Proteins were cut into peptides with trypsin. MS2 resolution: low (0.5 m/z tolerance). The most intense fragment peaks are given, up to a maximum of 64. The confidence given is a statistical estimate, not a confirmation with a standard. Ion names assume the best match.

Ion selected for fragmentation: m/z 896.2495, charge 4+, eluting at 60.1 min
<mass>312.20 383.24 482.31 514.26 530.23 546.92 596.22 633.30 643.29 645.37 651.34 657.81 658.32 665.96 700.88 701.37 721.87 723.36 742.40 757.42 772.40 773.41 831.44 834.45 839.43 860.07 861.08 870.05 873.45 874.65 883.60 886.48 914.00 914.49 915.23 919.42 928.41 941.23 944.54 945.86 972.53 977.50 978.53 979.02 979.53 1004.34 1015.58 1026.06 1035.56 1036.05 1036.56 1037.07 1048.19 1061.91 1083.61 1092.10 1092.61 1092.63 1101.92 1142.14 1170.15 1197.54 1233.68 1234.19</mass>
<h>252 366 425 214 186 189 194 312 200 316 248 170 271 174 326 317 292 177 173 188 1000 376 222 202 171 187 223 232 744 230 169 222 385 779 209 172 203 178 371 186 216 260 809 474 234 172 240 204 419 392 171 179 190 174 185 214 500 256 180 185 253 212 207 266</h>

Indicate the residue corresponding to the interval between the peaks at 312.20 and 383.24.
That is a gap of 71.04, so it matches alanine (A) (residue mass 71.04).

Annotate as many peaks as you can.
312.20: b3, 383.24: b4, 482.31: b5, 645.37: b6, 657.81: y13^2+, 721.87: y14^2+, 742.40: b7-H2O, 772.40: y8, 773.41: y8 13C, 831.44: b8, 873.45: y9, 874.65: y9 13C, 914.49: y18^2+, 944.54: b9, 972.53: y10, 978.53: y19^2+, 1015.58: b10, 1035.56: y20^2+, 1092.10: y21^2+, 1170.15: y23^2+, 1233.68: y24^2+

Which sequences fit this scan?
#1 VLVAVYDALATQGVLLEGTLLKPNMVTPGVDSGIK (prob. 99%)